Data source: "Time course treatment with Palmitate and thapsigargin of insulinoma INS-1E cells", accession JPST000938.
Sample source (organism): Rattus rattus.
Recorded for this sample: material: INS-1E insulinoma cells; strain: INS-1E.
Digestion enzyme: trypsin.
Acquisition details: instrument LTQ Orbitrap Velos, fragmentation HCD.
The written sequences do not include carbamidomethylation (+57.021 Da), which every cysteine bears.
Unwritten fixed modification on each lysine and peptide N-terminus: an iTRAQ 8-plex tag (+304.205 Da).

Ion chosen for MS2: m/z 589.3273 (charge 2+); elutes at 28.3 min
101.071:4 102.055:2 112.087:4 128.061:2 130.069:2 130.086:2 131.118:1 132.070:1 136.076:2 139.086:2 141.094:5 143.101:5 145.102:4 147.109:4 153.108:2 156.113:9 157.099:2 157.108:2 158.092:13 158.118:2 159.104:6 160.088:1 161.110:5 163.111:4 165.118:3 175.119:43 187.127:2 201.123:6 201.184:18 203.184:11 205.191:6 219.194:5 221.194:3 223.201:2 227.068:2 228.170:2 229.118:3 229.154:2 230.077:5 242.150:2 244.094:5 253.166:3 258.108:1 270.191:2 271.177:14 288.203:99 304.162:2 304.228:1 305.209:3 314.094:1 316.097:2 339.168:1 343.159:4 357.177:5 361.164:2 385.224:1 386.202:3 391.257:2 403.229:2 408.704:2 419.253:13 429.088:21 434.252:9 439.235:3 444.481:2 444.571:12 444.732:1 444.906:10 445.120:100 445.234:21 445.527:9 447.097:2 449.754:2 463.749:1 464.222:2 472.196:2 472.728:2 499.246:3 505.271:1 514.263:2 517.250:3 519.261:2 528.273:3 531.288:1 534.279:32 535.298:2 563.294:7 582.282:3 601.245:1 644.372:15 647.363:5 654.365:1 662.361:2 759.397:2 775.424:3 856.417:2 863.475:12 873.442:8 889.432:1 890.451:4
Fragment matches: 175.119 y1+ +R; 288.203 y2+ +L; 531.288 y4+ +NE; 644.372 y5+ +L; 759.397 y6+ +D; 419.253 b1+ +N; 534.279 b2+ +D; 647.363 b3+ +L; 890.451 b5+ +NE; 157.108 y1-H2O+; 158.092 y1-NH3+; 270.191 y2-H2O+; 271.177 y2-NH3+; 514.263 y4-NH3+; 517.250 b2-NH3+; 391.257 a1+; 339.168 internal-LNE-H2O; 343.159 internal-DLN; 357.177 internal-LNE; 472.196 internal-DLNE; 102.055 immonium E; 112.087 immonium R-NH3; 305.209 whole tag
Matches:
#1 NDLNELR (confident, 99%)
Formula: C42[13C]7H84N15[15N]O17
Calculated monoisotopic mass: 1176.6406 Da
Precursor error: -0.4 ppm
Share of listed intensity explained: 40%
Backbone bonds with an ion: 5 of 6
From protein: Myosin Vb (Myo5b, A0ABK0L669)
Neutral mass: 1176.640 Da
Order not shown by the fragments: N4-E5